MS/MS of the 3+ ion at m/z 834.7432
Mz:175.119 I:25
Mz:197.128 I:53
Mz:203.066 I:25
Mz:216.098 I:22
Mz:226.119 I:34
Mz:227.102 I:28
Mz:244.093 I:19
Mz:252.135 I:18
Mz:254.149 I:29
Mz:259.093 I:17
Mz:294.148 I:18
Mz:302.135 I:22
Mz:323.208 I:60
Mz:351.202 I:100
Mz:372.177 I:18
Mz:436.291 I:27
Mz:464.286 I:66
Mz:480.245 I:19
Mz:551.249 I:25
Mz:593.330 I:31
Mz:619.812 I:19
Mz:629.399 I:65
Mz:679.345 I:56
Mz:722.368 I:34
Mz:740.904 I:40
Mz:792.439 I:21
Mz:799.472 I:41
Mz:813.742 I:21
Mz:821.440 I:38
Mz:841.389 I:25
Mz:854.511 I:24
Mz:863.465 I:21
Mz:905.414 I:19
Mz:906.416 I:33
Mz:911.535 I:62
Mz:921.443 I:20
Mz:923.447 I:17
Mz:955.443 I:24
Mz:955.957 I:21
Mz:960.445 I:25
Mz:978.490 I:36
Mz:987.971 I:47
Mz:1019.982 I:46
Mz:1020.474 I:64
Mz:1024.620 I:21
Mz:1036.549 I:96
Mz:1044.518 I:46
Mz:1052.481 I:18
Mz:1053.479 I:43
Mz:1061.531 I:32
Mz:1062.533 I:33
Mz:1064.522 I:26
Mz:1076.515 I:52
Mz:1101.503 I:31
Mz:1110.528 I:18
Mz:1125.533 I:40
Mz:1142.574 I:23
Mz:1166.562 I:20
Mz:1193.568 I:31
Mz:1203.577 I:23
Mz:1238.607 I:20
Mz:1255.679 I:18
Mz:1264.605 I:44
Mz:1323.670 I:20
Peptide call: PGPVIEEVNEEALM[+15.9949]DAIKEQM[+15.9949]K 99%
Molecular formula: C106H176N26O39S2 | Calculated mass: 2501.2029 Da | Mass error: +1.9 ppm | Explained intensity: 57% | Bonds covered: 16 of 21 | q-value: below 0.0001 | Protein's organism: Arabidopsis thaliana | Residues the ladder does not order: P1-P3, N9-E10, E19-Q20, M21-K22
Annotation: b3 252.135 | internal GPV 254.149 | y2 294.148 | a4 323.208 | b4 351.202 | internal IEE 372.177 | a5 436.291 | b5 464.286 | y4 551.249 | b6 593.330 | y10++ 619.812 | y5 679.345 | b7 722.368 | y6 792.439 | y7-CH4SO 799.472 | b8 821.440 | y14++ 841.389 | y7 863.465 | y16-CH4SO++ 923.447 | y16++ 955.443 | y8 978.490 | y17-CH4SO++ 987.971 | y17++ 1019.982 | y17++ iso1 1020.474 | y18-CH4SO++ 1044.518 | y9-CH4SO 1061.531 | y9-CH4SO iso1 1062.533 | b10 1064.522 | y18++ 1076.515 | y9 1125.533 | b11 1193.568 | y10 1238.607 | b12 1264.605

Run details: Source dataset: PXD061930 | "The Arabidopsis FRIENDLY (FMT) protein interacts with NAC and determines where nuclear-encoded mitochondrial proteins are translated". The sample derives from Arabidopsis thaliana. Sample details: material: seedlings; time: 8 days growth, 6 h biotin labelling; medium: liquid medium; extract: streptavidin-purified biotinylated proteins, on-bead trypsin digest. Proteolytic enzyme: trypsin. The instrument was Q Exactive Plus.